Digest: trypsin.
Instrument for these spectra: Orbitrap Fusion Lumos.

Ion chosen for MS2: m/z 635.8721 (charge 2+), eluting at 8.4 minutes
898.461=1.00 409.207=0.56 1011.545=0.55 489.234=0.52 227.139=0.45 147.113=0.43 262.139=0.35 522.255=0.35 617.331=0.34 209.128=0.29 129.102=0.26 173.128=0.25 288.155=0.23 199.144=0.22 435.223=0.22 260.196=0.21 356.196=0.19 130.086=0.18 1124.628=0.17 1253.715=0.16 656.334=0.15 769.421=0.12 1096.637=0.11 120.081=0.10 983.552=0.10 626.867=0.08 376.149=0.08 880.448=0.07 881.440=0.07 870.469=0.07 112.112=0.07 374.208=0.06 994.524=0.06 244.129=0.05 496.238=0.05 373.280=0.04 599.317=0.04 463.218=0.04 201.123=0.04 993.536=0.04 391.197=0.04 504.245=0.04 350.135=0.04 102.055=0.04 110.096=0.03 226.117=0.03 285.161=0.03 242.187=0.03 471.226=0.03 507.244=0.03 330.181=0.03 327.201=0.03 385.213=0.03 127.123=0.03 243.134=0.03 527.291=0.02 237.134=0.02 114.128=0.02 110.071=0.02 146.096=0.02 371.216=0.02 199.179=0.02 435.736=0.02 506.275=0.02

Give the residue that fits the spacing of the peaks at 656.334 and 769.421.
The gap equals 113.087 and corresponds to leucine or isoleucine (L/I), which has a residue mass of 113.084.

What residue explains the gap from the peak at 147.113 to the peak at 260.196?
Subtraction gives 113.083, which matches the residue mass of leucine or isoleucine (L/I) (113.084).

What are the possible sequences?
QRLEEIEIIK
P(correct): 99%

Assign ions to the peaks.
y1	147.113
y2	260.196
y3	373.280
b4	527.291
b5	656.334
b6	769.421
b6^2	385.213
b7	898.461
b8	1011.545
b8^2	506.275
b9	1124.628
y1-H2O	129.102
y1-NH3	130.086
y2-H2O	242.187
b7-H2O	880.448
b7-NH3	881.440
b8-H2O	993.536
b8-NH3	994.524
a7	870.469
a8	983.552
a9	1096.637
p-H2O^2	626.867
immonium E	102.055

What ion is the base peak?
The peak at m/z 898.461 is b7: the first 7 residues (QRLEEIE), charge 1+.

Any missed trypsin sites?
1 left uncut: after R2.

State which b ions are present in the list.
b4, b5, b6, b7, b8 and b9.

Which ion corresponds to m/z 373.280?
That's y3 at m/z 373.280, in other words the last 3 residues (IIK), charge 1+.